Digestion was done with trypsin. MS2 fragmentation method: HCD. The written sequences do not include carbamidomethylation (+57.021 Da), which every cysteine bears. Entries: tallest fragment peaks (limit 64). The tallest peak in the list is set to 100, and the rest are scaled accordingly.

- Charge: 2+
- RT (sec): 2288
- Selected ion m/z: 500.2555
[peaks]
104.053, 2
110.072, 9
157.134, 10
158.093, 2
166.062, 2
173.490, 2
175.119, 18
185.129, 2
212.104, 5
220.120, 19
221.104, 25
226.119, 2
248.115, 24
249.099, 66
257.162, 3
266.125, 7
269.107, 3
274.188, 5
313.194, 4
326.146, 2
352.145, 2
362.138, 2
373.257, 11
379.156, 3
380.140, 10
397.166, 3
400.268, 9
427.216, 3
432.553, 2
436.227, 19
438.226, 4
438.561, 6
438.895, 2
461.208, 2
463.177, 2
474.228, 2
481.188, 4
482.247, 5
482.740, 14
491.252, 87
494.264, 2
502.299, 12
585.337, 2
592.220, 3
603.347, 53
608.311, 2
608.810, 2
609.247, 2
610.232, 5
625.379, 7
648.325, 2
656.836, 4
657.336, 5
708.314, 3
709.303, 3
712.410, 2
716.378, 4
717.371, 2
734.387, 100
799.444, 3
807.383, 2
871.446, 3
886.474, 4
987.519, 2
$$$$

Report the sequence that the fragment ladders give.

Neutral precursor mass: 998.496 Da, from m/z 500.2555 at charge 2+.

Reading from the C-terminal end, the y series starts at water plus a proton (19.018):
y1 175.119: +156.101 = R
y2 274.188: +99.069 = V
y3 373.257: +99.069 = V
y4 502.299: +129.042 = E
y5 603.347: +101.048 = T
y6 734.387: +131.040 = M
y7 871.446: +137.059 = H
Mass difference, last y ion to MH+: 128.06 = Q

We read the b series from the N-terminus, starting from a proton (1.007):
b2 266.125: +265.118 = a gap that fits H + Q (order open)
b3 397.166: +131.041 = M

This spectrum was matched to QHMTEVVR, which has a computed mass of 998.497 Da.

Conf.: 99%
Peak labels: 734.387 [y6]; 491.252 [p-H2O(2+)]; 249.099 [b2-NH3]; 603.347 [y5]; 248.115 [b2-H2O]; 436.227 [y7(2+)]; 175.119 [y1]; 502.299 [y4]; 373.257 [y3]; 380.140 [b3-NH3]; 110.072 [immonium H]; 266.125 [b2]; 274.188 [y2]; 610.232 [b5-NH3]; 481.188 [b4-NH3]; 716.378 [y6-H2O]; 379.156 [b3-H2O]; 397.166 [b3]; 709.303 [b6-NH3]; 257.162 [y2-NH3]; 708.314 [b6-H2O]; 871.446 [y7]; 269.107 [internal-HM]; 609.247 [b5-H2O]; 585.337 [y5-H2O]; 807.383 [b7-H2O]; 461.208 [internal-MTEV]; 158.093 [y1-NH3]; 362.138 [internal-MTE]; 104.053 [immonium M]